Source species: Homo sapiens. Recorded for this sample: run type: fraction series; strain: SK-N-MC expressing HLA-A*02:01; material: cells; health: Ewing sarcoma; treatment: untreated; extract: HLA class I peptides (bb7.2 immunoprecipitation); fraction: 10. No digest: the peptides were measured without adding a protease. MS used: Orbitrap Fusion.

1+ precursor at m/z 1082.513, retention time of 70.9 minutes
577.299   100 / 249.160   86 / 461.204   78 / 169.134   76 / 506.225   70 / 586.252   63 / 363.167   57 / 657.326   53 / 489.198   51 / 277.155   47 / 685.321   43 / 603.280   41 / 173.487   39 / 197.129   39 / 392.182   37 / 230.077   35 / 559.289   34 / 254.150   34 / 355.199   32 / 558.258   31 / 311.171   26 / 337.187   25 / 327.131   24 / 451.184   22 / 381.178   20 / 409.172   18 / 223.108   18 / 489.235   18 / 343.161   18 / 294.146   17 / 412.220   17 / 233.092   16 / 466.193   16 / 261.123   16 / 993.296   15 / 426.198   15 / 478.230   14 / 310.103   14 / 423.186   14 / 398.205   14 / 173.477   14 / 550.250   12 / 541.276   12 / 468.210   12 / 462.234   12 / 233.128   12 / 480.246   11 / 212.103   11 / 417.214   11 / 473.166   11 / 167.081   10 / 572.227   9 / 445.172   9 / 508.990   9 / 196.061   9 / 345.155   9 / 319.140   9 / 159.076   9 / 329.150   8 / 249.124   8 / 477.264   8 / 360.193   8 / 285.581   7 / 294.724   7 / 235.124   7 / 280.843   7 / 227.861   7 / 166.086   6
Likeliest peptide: YIDNPVGTGF [0.99]
Modifications: none | Molecular formula: C50H71N11O16 | Calculated mass: 1081.5080 Da | Share of listed intensity explained: 50% | Protein's organism: Homo sapiens | Measured neutral mass: 1081.506 Da | Residues whose order the peaks leave open: Y1-I2, G7-T8
Matched peaks:
166.086  y1
223.108  y2
381.178  y4
480.246  y5
577.299  y6
277.155  b2
392.182  b3
506.225  b4
603.280  b5
363.167  y4-H2O
462.234  y5-H2O
559.289  y6-H2O
586.252  b5-NH3
685.321  b6-NH3
249.160  a2
478.230  a4
254.150  int. PVG
311.171  int. NPV
327.131  int. DNP
343.161  int. IDN
355.199  int. PVGT
412.220  int. PVGTG
426.198  int. DNPV